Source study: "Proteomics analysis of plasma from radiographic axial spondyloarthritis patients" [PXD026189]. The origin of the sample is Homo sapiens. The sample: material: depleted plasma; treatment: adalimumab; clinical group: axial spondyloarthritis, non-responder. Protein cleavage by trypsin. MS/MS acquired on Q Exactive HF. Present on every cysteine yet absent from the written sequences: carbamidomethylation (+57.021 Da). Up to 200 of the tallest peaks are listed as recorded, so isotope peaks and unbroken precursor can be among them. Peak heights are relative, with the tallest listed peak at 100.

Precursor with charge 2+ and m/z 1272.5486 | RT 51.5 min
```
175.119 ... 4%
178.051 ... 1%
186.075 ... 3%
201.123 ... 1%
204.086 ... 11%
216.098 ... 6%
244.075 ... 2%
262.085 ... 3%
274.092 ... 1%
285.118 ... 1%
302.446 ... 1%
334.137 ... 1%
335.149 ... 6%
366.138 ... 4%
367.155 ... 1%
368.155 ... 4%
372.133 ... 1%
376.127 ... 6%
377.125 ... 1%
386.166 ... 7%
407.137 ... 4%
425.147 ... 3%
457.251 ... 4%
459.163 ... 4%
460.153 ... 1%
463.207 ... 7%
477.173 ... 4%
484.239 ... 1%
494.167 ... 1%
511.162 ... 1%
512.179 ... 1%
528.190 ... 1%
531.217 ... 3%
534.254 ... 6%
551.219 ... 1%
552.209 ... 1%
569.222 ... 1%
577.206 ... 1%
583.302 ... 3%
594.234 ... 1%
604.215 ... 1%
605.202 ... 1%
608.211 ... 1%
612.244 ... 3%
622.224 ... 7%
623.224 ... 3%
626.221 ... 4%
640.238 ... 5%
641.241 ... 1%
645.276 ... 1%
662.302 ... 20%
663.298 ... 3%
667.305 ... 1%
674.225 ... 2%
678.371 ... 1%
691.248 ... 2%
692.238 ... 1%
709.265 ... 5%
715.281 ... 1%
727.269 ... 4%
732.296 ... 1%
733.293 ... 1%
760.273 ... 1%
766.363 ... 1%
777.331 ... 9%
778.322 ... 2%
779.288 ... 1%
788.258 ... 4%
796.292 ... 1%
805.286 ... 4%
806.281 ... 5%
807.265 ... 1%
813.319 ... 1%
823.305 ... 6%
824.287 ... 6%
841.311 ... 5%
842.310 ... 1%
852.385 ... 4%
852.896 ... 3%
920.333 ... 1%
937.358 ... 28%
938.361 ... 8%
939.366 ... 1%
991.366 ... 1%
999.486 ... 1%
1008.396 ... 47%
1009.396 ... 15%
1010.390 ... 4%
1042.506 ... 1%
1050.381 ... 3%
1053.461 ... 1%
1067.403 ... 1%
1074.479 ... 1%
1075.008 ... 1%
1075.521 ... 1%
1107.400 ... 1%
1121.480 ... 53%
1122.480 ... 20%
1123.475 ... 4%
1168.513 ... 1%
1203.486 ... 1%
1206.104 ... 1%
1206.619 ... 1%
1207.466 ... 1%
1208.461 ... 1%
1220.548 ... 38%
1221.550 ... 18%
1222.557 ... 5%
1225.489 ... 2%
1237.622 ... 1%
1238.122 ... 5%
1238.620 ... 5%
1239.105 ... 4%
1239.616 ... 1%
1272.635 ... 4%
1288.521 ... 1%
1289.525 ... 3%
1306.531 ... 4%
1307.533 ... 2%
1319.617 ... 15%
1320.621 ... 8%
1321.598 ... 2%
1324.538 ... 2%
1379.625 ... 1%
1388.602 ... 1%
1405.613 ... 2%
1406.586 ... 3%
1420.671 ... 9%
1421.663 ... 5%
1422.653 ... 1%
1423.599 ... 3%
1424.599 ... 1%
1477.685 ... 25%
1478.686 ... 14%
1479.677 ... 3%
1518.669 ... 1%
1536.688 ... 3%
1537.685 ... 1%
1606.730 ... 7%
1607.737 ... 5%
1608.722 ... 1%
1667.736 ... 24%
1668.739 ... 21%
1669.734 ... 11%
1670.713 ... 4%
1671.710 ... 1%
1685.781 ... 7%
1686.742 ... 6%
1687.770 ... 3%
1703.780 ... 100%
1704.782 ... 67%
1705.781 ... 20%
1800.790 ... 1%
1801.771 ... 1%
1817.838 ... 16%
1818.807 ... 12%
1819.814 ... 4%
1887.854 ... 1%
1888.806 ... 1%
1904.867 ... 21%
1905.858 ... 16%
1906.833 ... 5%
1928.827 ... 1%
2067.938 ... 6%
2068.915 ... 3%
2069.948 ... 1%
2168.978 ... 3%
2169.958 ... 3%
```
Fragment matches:
* 175.119 = y1
* 335.149 = y2
* 463.207 = y3
* 662.302 = y5
* 777.331 = y6
* 937.358 = y7
* 1008.396 = y8
* 1121.480 = y9
* 1220.548 = y10
* 1319.617 = y11
* 1420.671 = y12
* 1477.685 = y13
* 1606.730 = y14
* 1703.780 = y15
* 852.385 = y15++
* 1817.838 = y16
* 1904.867 = y17
* 2067.938 = y18
* 2168.978 = y19
* 216.098 = b2
* 376.127 = b3
* 477.173 = b4
* 640.238 = b5
* 727.269 = b6
* 841.311 = b7
* 1067.403 = b9
* 1225.489 = b11
* 1324.538 = b12
* 1423.599 = b13
* 1536.688 = b14
* 645.276 = y5-NH3
* 920.333 = y7-NH3
* 991.366 = y8-NH3
* 1685.781 = y15-H2O
* 1686.742 = y15-NH3
* 1800.790 = y16-NH3
* 459.163 = b4-H2O
* 460.153 = b4-NH3
* 622.224 = b5-H2O
* 709.265 = b6-H2O
* 823.305 = b7-H2O
* 824.287 = b7-NH3
* 1050.381 = b9-NH3
* 1107.400 = b10-NH3
* 1207.466 = b11-H2O
* 1208.461 = b11-NH3
* 1306.531 = b12-H2O
* 1405.613 = b13-H2O
* 1406.586 = b13-NH3
* 1518.669 = b14-H2O
* 612.244 = a5
* 813.319 = a7
* 201.123 = TV internal
* 244.075 = CT-H2O internal
* 262.085 = CT internal
* 407.137 = CTY-H2O internal
* 425.147 = CTY internal
* 484.239 = PEGTV internal
* 512.179 = CTYS internal
* 623.224 = b5-H2O M+1
* 641.241 = b5 M+1
* 842.310 = b7 M+1
* 938.361 = y7 M+1
* 939.366 = y7 M+2
* 1009.396 = y8 M+1
* 1010.390 = y8 M+2
* 1122.480 = y9 M+1
* 1123.475 = y9 M+2
* 1221.550 = y10 M+1
* 1222.557 = y10 M+2
* 1307.533 = b12-H2O M+1
* 1320.621 = y11 M+1
* 1421.663 = y12 M+1
* 1424.599 = b13 M+1
* 1478.686 = y13 M+1
* 1479.677 = y13 M+2
* 1537.685 = b14 M+1
* 1607.737 = y14 M+1
* 1704.782 = y15 M+1
* 1705.781 = y15 M+2
* 1905.858 = y17 M+1
Likeliest peptide: SQCTYSNPEGTVVLACDQAQCR, 0.99
Modifications: only the fixed ones
Elemental formula: C101H162N32O39S3
Bond coverage: 19 of 21
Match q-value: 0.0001
Protein match: Carboxypeptidase N subunit 2 (CPN2, P22792)
Position in protein: 479-500
Species: Homo sapiens
Precursor neutral mass: 2543.083 Da